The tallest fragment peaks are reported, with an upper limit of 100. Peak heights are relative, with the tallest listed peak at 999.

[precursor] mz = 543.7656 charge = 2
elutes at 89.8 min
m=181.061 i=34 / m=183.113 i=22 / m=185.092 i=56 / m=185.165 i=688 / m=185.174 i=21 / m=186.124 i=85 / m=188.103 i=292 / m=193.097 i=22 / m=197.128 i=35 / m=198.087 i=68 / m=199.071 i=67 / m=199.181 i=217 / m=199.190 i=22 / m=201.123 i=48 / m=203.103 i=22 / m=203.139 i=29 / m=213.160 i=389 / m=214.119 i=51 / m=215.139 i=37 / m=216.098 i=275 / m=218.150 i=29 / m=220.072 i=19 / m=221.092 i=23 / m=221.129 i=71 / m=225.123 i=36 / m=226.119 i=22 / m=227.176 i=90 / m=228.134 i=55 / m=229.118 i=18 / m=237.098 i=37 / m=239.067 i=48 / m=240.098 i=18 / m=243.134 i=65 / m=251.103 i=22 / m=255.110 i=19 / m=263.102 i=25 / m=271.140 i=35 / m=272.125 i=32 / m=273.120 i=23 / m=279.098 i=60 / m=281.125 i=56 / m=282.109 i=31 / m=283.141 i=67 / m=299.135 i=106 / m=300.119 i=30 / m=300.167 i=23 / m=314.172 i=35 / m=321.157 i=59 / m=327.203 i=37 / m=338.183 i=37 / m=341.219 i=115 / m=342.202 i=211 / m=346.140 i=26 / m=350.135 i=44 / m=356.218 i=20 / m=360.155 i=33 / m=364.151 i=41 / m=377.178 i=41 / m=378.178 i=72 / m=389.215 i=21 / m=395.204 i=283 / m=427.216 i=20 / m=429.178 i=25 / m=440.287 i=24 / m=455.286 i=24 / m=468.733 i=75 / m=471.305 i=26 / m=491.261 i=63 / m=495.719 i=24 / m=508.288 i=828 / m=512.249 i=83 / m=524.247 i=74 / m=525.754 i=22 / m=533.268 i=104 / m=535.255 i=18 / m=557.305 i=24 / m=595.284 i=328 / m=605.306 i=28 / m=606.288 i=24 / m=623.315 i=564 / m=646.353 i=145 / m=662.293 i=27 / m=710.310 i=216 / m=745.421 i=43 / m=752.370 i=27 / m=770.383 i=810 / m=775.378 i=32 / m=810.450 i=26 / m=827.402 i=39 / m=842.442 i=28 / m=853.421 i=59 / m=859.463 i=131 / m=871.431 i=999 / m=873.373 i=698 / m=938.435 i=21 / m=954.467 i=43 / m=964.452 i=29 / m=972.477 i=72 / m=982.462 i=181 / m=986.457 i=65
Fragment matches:
- y2 +YR, 338.183
- y3 +G, 395.204
- y4 +L, 508.288
- y5 +D, 623.315
- y6 +F, 770.383
- y7 +T, 871.431
- y8 +T, 972.477
- b2 +NT, 216.098
- y2-NH3, 321.157
- y3-NH3, 378.178
- y4-NH3, 491.261
- y5-H2O, 605.306
- y5-NH3, 606.288
- y6-H2O, 752.370
- y6-NH3 2+, 377.178
- y7-H2O, 853.421
- y7-H2O 2+, 427.216
- y8-H2O, 954.467
- b2-H2O, 198.087
- b2-NH3, 199.071
- b3-H2O, 299.135
- b3-NH3, 300.119
- a2, 188.103
- precursor-NH3 2+, 535.255
- int TT-H2O, 185.092
- int GY-CO, 193.097
- int DL-CO, 201.123
- int TT, 203.103
- int GY, 221.092
- int DL, 229.118
- int FD, 263.102
- int TFD-H2O, 346.140
- int TFD, 364.151
ID: NTTFDLGYR
How sure: near certain, 99%
Chemical formula: C48H71N13O16
Explained intensity: 48%
Bond coverage: 7 of 8
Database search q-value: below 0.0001
From protein: Outer surface protein, putative (CT2144, Q8KAL2)
Measured neutral mass: 1085.517 Da
Likely also present: IINVLGSNGKA, 2+, precursor 543.32. Ions: y2 218.150, b2 227.176, b3 341.219, y4 389.215, b4 440.287, y6 533.268, y7 646.353, y8 745.421, y9 859.463

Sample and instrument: The biological source of the sample is Chlorobaculum tepidum TLS. Experimental condition: material: whole cell lysate; time: 20 hours post incubation. Enzyme: trypsin. The method of fragmentation was HCD.